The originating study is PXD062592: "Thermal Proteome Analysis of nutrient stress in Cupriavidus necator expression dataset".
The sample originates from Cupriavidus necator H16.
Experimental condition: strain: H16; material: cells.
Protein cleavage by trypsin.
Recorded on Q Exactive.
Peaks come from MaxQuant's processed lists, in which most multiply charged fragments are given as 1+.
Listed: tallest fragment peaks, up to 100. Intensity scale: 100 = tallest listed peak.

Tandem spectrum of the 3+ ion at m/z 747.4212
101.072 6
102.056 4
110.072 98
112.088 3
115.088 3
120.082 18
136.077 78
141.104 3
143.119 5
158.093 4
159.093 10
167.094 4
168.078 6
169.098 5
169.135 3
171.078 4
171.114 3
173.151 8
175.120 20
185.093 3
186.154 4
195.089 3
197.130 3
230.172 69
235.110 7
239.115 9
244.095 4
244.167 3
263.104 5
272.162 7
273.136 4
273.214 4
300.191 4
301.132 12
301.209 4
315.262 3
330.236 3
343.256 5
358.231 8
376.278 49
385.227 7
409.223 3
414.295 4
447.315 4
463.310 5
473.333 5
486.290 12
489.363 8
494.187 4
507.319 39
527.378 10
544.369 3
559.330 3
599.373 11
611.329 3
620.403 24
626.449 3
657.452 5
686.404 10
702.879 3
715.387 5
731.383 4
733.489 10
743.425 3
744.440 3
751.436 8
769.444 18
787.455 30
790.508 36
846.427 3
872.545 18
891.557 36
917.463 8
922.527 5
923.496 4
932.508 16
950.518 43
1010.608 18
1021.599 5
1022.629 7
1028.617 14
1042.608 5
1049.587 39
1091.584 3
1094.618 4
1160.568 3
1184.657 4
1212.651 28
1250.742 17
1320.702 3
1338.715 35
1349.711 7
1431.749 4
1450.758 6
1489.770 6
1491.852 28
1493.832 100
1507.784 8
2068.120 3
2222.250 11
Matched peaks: 376.278 is y1; 507.319 is y2; 620.403 is y3; 733.489 is y4; 790.508 is y5; 891.557 is y6; 1028.617 is y7; 358.231 is b1; 486.290 is b2; 599.373 is b3; 686.404 is b4; 787.455 is b5; 950.518 is b6; 1049.587 is b7; 1212.651 is b8; 1349.711 is b9; 1450.758 is b10; 1507.784 is b11; 1010.608 is y7-H2O; 769.444 is b5-H2O; 932.508 is b6-H2O; 1489.770 is b11-H2O; 330.236 is a1; 922.527 is a6; 1021.599 is a7; 1184.657 is a8; 143.119 is GL-CO internal; 171.114 is GL internal; 239.115 is HT internal; 272.162 is TGL internal; 273.136 is YH-CO internal; 301.132 is YH internal; 409.223 is HTGL internal; 101.072 is immonium Q; 110.072 is immonium H; 136.077 is immonium Y; 230.172 is tag ion
Rank 1: [TMT6plex]-QQLSTYVYHTGLIMK[TMT6plex] (prob. 99%)
Chemical formula: C97[13C]8H168N22[15N]2O27S; Error: -1.0 ppm; Intensity explained: 61%; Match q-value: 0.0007; Protein's organism: Cupriavidus necator; Observed mass: 2239.242 Da; Stretches of unproven order: none